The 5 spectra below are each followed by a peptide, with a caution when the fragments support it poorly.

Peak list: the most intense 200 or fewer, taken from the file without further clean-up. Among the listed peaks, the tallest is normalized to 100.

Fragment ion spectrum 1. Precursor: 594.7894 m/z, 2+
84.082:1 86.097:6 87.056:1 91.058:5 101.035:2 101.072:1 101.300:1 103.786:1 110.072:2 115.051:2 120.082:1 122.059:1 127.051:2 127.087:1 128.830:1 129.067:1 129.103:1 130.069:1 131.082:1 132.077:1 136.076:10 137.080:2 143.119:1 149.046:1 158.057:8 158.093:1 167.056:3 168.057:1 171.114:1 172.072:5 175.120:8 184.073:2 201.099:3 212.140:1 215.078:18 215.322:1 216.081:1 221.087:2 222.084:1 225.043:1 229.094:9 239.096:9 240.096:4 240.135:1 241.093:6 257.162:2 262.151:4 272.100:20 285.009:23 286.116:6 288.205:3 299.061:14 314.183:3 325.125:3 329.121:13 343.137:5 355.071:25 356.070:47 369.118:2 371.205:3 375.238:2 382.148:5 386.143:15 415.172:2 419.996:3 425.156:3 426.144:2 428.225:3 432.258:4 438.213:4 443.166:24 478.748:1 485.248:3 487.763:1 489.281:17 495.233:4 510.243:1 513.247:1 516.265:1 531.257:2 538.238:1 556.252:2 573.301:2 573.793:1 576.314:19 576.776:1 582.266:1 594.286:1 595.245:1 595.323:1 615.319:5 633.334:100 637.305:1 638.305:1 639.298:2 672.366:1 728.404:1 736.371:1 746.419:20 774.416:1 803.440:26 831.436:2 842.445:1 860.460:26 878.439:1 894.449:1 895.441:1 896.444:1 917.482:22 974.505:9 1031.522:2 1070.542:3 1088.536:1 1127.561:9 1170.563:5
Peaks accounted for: none
Matches: unassigned

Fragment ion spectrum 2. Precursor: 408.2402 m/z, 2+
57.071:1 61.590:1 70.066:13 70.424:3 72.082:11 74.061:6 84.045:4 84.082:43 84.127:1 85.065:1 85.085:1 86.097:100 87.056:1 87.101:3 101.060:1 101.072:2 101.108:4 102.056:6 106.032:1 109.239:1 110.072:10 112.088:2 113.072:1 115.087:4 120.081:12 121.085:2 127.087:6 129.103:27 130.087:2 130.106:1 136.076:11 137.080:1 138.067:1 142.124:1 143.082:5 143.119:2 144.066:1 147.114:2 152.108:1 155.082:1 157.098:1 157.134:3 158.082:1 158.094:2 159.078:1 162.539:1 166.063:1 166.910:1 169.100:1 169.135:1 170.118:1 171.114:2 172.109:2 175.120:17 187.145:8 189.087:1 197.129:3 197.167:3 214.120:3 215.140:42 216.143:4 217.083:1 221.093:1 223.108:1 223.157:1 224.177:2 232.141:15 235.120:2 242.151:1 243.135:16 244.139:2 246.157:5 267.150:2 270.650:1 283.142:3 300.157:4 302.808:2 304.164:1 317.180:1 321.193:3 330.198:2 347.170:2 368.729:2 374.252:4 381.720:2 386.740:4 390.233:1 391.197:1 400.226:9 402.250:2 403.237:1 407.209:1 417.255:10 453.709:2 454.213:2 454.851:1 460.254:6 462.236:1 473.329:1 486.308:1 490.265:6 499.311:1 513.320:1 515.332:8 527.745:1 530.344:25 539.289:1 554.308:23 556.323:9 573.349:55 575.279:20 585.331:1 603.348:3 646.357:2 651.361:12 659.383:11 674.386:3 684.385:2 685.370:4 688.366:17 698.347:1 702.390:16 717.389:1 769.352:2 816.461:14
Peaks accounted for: none
Matches: no reliable match

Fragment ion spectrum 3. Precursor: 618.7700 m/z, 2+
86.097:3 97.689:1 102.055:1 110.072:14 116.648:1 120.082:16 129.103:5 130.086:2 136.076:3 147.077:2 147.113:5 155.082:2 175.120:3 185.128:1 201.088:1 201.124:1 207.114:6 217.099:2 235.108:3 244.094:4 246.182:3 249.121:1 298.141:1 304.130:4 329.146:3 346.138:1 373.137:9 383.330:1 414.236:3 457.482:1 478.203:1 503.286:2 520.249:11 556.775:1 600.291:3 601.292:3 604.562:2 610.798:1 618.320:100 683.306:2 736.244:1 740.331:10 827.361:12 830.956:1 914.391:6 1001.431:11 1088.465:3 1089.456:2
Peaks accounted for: none
Matches: unidentified

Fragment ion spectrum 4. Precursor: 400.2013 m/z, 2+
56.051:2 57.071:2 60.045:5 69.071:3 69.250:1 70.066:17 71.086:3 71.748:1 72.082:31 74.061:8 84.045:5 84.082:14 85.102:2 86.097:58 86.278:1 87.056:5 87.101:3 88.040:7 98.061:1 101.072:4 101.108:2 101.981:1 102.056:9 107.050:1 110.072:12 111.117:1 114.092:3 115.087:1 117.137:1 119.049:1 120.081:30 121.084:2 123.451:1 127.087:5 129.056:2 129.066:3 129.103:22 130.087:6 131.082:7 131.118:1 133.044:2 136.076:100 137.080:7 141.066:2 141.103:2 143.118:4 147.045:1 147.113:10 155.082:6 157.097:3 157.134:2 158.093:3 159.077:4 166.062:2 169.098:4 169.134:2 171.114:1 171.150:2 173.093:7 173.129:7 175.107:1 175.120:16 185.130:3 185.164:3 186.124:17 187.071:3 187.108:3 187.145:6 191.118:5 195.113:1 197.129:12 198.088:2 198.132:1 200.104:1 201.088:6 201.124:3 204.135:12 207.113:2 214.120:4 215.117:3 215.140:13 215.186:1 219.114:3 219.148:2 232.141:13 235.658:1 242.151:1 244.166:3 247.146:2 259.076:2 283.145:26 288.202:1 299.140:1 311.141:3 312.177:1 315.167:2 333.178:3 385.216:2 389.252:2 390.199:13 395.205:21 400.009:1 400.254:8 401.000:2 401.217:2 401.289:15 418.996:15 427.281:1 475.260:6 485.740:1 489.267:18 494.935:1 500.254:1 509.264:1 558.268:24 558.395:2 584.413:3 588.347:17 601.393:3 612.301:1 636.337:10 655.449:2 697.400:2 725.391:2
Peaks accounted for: 72.08 is imm(V), 84.05 is imm(E-H2O), 84.08 is imm(K-NH3), 101.11 is imm(K), 102.06 is imm(E), 120.08 is imm(F), 121.08 is imm(F) isotope, 129.10 is y1-H2O, 130.09 is y1-NH3, 136.08 is imm(Y), 137.08 is imm(Y) isotope, 147.11 is y1, 186.12 is y2-H2O, 187.11 is y2-NH3, 204.14 is y2, 283.15 is a2, 311.14 is b2, 315.17 is y3-H2O, 333.18 is y3, 390.20 is y4, 489.27 is y5, 636.34 is y6
Matches:
1. YFVGEGK, 0.95

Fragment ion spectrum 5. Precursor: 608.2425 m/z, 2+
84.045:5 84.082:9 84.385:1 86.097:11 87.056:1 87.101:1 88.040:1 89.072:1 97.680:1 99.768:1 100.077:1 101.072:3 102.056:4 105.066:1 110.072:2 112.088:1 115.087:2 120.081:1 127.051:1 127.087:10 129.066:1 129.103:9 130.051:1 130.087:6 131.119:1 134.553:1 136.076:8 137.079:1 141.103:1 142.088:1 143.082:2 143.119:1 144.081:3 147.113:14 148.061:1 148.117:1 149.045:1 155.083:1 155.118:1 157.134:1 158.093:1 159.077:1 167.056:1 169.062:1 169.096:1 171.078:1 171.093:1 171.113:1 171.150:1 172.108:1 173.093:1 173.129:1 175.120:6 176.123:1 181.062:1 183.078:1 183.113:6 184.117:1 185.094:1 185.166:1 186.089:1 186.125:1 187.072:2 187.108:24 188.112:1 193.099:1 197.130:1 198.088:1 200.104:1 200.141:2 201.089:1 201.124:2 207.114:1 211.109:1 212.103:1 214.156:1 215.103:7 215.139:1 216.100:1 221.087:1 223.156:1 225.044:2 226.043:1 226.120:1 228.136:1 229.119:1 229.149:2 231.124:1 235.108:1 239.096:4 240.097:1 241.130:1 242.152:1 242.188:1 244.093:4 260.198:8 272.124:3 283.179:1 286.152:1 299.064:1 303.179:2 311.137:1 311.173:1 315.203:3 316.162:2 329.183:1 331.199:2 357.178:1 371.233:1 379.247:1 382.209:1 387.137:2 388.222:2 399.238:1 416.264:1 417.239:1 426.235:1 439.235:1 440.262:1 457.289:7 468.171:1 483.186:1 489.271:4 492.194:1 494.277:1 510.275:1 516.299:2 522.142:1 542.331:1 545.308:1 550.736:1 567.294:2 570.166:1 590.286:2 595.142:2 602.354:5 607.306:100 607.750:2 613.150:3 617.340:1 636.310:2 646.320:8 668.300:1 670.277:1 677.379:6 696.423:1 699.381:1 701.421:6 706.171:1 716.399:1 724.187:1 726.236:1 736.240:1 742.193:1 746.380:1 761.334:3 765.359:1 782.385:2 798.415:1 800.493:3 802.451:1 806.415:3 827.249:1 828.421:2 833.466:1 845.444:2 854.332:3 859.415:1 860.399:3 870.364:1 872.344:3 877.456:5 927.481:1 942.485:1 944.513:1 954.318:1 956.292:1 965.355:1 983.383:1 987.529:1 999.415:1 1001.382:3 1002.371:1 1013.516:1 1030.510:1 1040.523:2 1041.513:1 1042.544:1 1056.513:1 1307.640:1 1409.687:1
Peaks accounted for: none
Matches: no peptide assigned

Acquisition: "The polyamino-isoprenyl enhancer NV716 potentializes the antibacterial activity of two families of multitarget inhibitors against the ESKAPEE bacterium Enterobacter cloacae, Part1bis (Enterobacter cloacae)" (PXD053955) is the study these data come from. This one is from Enterobacter cloacae. Digest: trypsin. Instrument used: Q Exactive Plus. These are deconvoluted peaks, so an ion of higher charge, the precursor included, can appear at its 1+ m/z.